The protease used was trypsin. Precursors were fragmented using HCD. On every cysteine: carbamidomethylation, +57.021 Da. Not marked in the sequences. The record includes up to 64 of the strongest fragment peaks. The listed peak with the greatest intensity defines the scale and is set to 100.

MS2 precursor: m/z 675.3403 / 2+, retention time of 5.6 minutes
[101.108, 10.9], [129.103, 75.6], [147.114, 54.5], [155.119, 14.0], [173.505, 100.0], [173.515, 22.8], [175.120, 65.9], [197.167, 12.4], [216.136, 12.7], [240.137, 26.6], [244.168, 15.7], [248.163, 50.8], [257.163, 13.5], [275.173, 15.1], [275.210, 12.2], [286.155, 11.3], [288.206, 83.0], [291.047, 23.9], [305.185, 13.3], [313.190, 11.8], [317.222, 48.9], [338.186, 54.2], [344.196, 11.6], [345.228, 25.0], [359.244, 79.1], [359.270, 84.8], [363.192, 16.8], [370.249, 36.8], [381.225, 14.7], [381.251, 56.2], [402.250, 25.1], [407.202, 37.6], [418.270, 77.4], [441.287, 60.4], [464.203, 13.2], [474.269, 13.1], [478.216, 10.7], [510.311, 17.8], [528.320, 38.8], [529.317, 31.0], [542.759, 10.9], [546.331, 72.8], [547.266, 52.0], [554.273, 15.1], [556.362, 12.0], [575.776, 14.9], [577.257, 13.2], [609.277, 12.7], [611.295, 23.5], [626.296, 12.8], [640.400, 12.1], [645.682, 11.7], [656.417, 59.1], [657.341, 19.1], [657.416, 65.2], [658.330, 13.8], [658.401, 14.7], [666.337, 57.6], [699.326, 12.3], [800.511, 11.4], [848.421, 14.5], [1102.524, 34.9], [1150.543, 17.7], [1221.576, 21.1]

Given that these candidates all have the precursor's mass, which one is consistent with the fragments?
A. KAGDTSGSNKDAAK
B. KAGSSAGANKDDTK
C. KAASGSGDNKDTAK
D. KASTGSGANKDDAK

Answer B: KAGSSAGANKDDTK. b and y ions that find a matching peak: 7 for A, 13 for B, 6 for C and 5 for D.

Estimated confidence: confident
Annotated peaks:
| m/z | ion |
|---|---|
| 101.108 | a1 |
| 129.103 | y1-18 |
| 147.114 | y1 |
| 240.137 | b3-17 |
| 248.163 | y2 |
| 257.163 | b3 |
| 344.196 | b4 |
| 363.192 | y3 |
| 478.216 | y4 |
| 542.759 | b12-18^2 |
| 547.266 | y11^2 |
| 575.776 | y12^2 |
| 611.295 | y13^2 |
| 666.337 | prec-18^2 |
| 848.421 | y8 |
| 1102.524 | b12 |
| 1150.543 | y12 |
| 1221.576 | y13 |